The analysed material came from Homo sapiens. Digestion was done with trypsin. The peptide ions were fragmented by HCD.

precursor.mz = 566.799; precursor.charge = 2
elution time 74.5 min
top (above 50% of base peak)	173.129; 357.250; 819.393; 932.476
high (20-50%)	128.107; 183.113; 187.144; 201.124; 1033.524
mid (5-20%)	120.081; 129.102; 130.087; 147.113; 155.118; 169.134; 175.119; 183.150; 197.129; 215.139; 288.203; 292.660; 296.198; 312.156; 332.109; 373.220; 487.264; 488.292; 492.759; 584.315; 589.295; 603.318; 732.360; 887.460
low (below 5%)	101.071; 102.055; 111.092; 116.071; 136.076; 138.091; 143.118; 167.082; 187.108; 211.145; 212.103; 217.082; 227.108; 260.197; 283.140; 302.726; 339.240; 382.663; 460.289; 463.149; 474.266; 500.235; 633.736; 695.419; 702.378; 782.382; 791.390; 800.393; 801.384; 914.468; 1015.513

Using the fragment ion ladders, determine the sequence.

The 2+ precursor ion, m/z 566.799, has neutral mass 1131.583 Da.

The y series is read from the C-terminus and starts from water plus a proton (19.018):
y1 147.113: +128.095 = K
y2 260.197: +113.084 = L/I
y3 357.250: +97.053 = P
y4 488.292: +131.042 = M
y5 603.318: +115.026 = D
y6 732.360: +129.042 = E
y7 819.393: +87.033 = S
y8 932.476: +113.083 = L/I
y9 1033.524: +101.048 = T
End of the y ladder to MH+: 99.07 = V

Match = VTISEDMPLK, mass (calc.) = 1131.585 Da. The masses do not tell L from I, so that choice is not read from the ladders.

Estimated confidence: very strong, 99%
Fragment matches: 147.113 [y1] | 260.197 [y2] | 357.250 [y3] | 488.292 [y4] | 603.318 [y5] | 732.360 [y6] | 819.393 [y7] | 932.476 [y8] | 1033.524 [y9] | 201.124 [b2] | 129.102 [y1-H2O] | 130.087 [y1-NH3] | 339.240 [y3-H2O] | 801.384 [y7-H2O] | 914.468 [y8-H2O] | 1015.513 [y9-H2O] | 183.113 [b2-H2O] | 296.198 [b3-H2O] | 173.129 [a2] | 183.150 [internal-PL-CO] | 187.144 [internal-TI-CO] | 197.129 [internal-TI-H2O] | 211.145 [internal-PL] | 215.139 [internal-TI] | 217.082 [internal-SE] | 332.109 [internal-SED] | 463.149 [internal-SEDM] | 102.055 [imm(E)]